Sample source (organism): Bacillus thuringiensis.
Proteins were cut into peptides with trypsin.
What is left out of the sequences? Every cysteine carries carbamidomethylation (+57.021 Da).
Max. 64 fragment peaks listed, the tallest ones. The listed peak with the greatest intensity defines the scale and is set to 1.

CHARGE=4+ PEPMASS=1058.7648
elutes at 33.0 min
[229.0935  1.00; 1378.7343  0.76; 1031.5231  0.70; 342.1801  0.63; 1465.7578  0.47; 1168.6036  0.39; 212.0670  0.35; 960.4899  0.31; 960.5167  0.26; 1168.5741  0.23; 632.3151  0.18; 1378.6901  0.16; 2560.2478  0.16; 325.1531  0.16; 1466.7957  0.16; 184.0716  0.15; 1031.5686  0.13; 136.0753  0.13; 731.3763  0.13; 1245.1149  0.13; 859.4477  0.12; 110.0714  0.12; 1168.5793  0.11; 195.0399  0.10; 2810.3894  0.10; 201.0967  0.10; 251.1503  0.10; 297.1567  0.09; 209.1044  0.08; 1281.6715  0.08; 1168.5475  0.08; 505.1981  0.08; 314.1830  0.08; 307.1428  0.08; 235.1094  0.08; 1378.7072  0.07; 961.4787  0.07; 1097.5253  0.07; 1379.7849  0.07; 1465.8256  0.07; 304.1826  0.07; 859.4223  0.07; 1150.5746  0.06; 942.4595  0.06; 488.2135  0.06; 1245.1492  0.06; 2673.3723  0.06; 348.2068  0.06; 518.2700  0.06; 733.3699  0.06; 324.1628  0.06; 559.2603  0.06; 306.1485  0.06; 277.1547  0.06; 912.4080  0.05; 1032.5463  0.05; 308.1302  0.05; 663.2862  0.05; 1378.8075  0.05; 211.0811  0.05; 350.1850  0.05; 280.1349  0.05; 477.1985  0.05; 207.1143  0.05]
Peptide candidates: {"NNIYAANENGTM[Oxidation]IHLAPEDYTGFTISPIHATQVNNQTR": "high, 90%"}
PTMs: oxidation on M12 | Calculated monoisotopic mass: 4231.0029 Da | Precursor mass error: +6.4 ppm | Measured neutral mass: 4231.030 Da | Stretches of unproven order: Y4-I13, P17-I25, N35-R38
Fragment matches:
518.2700: y4
632.3151: y5 +N
731.3763: y6 +V
859.4477: y7 +Q
960.4899: y8 +T
1031.5231: y9 +A
1168.5793: y10 +H
1281.6715: y11 +I
1378.7072: y12 +P
1465.7578: y13 +S
733.3699: y13²⁺
1245.1149: y22²⁺
2560.2478: y23 +A
2673.3723: y24 +L
2810.3894: y25 +H
229.0935: b2 +NN
342.1801: b3 +I
942.4595: y8-H2O
1150.5746: y10-H2O
211.0811: b2-H2O
212.0670: b2-NH3
324.1628: b3-H2O
325.1531: b3-NH3
488.2135: b4-NH3
559.2603: b5-NH3
912.4080: b17-NH3²⁺
201.0967: a2
314.1830: a3
207.1143: internal YA-CO
209.1044: internal HA
235.1094: internal YA
251.1503: internal IH
277.1547: internal IY
306.1485: internal YAA
348.2068: internal PIH
505.1981: internal PEDY
110.0714: immonium H
136.0753: immonium Y